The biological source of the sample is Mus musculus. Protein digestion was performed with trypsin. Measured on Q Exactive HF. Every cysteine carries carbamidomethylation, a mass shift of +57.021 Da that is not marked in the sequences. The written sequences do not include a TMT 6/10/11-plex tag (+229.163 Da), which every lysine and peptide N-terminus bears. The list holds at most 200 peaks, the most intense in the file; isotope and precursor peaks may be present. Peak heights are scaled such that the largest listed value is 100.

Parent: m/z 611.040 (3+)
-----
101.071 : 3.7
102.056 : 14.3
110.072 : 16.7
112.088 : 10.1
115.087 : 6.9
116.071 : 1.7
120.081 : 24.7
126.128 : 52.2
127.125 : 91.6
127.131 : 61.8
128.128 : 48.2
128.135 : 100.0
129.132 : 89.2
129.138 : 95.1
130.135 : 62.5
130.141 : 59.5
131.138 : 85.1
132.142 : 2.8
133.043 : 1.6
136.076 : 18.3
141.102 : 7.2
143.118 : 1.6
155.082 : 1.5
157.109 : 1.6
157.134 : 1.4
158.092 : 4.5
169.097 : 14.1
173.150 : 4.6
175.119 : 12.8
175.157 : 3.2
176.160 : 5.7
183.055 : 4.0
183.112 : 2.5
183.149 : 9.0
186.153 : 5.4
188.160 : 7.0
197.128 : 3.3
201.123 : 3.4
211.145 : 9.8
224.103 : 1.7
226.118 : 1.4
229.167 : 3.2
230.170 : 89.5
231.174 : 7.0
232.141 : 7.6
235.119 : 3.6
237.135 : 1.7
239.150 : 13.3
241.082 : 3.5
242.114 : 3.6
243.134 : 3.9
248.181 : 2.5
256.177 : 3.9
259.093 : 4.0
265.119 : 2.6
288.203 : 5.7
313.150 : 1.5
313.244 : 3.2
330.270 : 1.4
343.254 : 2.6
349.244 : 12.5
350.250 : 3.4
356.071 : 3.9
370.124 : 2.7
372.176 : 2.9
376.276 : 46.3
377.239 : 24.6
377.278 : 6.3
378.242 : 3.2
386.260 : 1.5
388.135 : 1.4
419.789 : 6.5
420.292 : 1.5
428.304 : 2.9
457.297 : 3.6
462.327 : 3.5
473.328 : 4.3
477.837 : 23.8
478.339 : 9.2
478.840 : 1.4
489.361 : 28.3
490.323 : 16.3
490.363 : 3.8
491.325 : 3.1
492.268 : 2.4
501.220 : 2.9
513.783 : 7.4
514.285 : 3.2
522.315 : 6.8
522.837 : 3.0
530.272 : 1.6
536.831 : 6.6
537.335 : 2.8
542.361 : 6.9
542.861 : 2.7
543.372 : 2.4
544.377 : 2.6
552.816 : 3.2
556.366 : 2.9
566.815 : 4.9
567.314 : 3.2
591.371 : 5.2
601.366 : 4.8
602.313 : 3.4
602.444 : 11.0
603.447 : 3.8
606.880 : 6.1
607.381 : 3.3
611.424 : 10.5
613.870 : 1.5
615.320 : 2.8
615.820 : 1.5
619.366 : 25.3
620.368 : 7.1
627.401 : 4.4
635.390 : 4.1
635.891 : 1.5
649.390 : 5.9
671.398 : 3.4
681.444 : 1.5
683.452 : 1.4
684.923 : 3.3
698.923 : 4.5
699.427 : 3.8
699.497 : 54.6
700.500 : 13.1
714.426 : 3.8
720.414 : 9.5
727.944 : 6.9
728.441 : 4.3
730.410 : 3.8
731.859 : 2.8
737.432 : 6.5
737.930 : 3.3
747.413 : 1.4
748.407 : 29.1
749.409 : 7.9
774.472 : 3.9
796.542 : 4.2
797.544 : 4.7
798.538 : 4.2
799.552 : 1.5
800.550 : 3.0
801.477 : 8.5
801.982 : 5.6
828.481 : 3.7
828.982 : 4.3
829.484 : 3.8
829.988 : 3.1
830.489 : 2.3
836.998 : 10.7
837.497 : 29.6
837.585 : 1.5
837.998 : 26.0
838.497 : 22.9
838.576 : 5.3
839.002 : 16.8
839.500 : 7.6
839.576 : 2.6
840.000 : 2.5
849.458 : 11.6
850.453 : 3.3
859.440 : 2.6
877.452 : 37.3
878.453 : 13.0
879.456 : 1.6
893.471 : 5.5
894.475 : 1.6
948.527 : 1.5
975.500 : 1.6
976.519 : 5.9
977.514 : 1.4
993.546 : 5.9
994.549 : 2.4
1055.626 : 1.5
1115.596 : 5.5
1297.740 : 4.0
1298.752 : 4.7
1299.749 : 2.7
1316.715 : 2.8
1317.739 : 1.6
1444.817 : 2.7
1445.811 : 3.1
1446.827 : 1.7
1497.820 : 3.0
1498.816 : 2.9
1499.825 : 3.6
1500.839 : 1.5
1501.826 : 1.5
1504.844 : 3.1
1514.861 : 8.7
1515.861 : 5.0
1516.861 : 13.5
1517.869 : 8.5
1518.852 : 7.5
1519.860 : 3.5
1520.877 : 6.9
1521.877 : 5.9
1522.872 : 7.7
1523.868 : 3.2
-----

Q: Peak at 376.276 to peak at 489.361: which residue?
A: A difference of 113.085 is observed; it matches leucine or isoleucine (L/I), residue mass 113.084.

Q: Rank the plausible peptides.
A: FLEEEVRPLLK
Estimated confidence: 99%

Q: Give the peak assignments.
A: 128.135: tag reporter, 129.138: tag reporter, 127.125: tag reporter, 230.170: intact tag, 129.132: tag reporter, 131.138: tag reporter, 130.135: tag reporter, 127.131: tag reporter, 130.141: tag reporter, 699.497: y4, 126.128: tag reporter, 128.128: tag reporter, 376.276: y1, 877.452: b5, 748.407: b4, 489.361: y2, 619.366: b3, 120.081: imm. F, 377.239: b1, 477.837: y6++, 490.323: b2, 102.056: imm. E, 700.500: y4 isotope, 878.453: b5 isotope, 349.244: a1, 849.458: a5, 602.444: y3, 112.088: imm. R-NH3, 211.145: int. PL, 720.414: a4, 478.339: y6++ isotope, 183.149: int. PL-CO, 749.409: b4 isotope, 620.368: b3 isotope, 231.174: intact tag isotope, 542.361: y7++, 727.944: y10++, 419.789: y5-NH3++, 377.278: y1 isotope, 606.880: y8++, 976.519: b6, 1115.596: b7-NH3, 838.576: y5-NH3, 591.371: a3, 566.815: b7++, 728.441: y10++ isotope, 259.093: int. EE, 243.134: int. LE, 256.177: int. VR, 490.363: y2 isotope, 603.447: y3 isotope, 241.082: int. EE-H2O, 462.327: a2, 350.250: a1 isotope, 671.398: y9++, 607.381: y8++ isotope, 378.242: b1 isotope, 567.314: b7++ isotope, 491.325: b2 isotope, 372.176: int. LEE, 501.220: int. LEEE, 428.304: y5++, 132.142: tag reporter isotope, 370.124: int. EEE-H2O, 542.861: y7++ isotope, 839.576: y5-NH3 isotope, 859.440: b5-H2O, 879.456: b5 2nd isotope, 948.527: a6, 420.292: y5-NH3++ isotope, 478.840: y6++ 2nd isotope, 977.514: b6 isotope, 388.135: int. EEE